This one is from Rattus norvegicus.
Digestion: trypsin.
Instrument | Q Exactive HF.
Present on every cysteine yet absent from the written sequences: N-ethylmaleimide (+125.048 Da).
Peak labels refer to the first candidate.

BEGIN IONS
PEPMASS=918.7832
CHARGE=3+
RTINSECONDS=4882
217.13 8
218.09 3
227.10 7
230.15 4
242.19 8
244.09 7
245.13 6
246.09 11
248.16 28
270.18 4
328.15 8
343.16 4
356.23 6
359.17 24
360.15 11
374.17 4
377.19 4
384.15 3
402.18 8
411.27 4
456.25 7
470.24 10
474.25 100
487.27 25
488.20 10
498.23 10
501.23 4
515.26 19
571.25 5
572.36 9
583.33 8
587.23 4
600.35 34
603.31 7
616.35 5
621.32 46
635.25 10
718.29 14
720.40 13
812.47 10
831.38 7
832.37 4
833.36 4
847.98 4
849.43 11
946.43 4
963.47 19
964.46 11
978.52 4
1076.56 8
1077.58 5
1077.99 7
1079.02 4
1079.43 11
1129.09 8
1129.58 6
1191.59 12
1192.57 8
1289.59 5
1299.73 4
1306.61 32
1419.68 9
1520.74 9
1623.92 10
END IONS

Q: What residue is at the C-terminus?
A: Lysine, symbol K.

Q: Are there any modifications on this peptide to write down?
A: Yes, this peptide carries oxidation on M10.

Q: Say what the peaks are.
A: 248.16 -> y_2 +TK, 474.25 -> y_4 +PE, 621.32 -> y_5 +F, 849.43 -> y_7 +EV, 963.47 -> y_8 +N, 1076.56 -> y_9 +L, 1191.59 -> y_10 +D, 1306.61 -> y_11 +D, 1520.74 -> y_13 +TI, 1077.99 -> y_18++, 242.19 -> b_2 +IK, 356.23 -> b_3 +N, 487.27 -> b_4 +M, 600.35 -> b_5 +I, 230.15 -> y_2-H2O, 456.25 -> y_4-H2O, 603.31 -> y_5-H2O, 1289.59 -> y_11-NH3, 470.24 -> b_4-NH3, 583.33 -> b_5-NH3, 831.38 -> b_14-NH3++, 572.36 -> a_5, 217.13 -> internal PF-CO, 218.09 -> internal NM-CO, 227.10 -> internal PE, 244.09 -> internal DQ, 245.13 -> internal PF, 246.09 -> internal NM, 328.15 -> internal PET, 343.16 -> internal DLN, 359.17 -> internal NMI, 374.17 -> internal FPE, 635.25 -> internal PFDQM[Oxidation]

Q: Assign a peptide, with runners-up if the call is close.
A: IKNMIPFDQM[Oxidation]TIDDLNEVFPETK, confident, 99%

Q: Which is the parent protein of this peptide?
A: ATP synthase peripheral stalk subunit d, mitochondrial (Atp5pd, P31399), residues 122 to 144.

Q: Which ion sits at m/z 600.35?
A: It is b_5 at m/z 600.35: the first 5 residues (IKNMI), charge 1+.